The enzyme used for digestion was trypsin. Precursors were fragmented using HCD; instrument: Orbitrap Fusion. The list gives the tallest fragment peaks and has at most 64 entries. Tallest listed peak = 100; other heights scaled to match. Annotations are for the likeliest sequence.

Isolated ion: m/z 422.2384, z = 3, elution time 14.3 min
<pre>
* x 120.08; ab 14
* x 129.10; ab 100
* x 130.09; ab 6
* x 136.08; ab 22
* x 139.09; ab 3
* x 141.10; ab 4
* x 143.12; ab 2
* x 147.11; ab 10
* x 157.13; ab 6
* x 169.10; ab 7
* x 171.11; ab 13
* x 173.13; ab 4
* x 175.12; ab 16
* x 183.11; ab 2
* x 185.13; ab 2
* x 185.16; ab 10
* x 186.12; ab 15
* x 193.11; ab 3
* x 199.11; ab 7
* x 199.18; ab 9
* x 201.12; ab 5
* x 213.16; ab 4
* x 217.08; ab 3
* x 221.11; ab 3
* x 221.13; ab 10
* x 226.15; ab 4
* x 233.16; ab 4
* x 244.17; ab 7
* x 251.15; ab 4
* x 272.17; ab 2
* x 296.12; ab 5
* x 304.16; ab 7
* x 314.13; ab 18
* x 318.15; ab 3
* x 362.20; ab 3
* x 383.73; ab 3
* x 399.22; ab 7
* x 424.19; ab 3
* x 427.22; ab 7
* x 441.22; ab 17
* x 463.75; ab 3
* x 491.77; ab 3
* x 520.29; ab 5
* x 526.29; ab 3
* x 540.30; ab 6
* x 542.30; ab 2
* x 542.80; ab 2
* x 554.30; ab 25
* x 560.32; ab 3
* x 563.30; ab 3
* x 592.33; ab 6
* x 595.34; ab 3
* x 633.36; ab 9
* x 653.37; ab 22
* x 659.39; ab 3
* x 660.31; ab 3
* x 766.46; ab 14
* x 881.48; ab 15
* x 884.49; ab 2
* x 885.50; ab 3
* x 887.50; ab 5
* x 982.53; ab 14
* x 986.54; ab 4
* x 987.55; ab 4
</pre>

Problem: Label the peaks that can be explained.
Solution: y1 (175.12) | y2 (304.16) | y3 (441.22) | y3^2+ (221.11) | y4 (554.30) | y5 (653.37) | y6 (766.46) | y6^2+ (383.73) | y7 (881.48) | y8 (982.53) | y8^2+ (491.77) | y9^2+ (540.30) | b2 (186.12) | y3-NH3 (424.19) | y10-H2O^2+ (595.34) | b2-NH3 (169.10) | int. PTD-H2O (296.12) | int. PTD (314.13) | int. PTDI (427.22) | int. PTDIV (526.29)

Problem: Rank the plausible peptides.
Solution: GKPTDIVLHER (0.99)

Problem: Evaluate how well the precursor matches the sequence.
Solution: theoretical_mz=422.2385; error=-0.1 ppm.

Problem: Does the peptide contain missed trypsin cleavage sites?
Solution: Zero missed sites.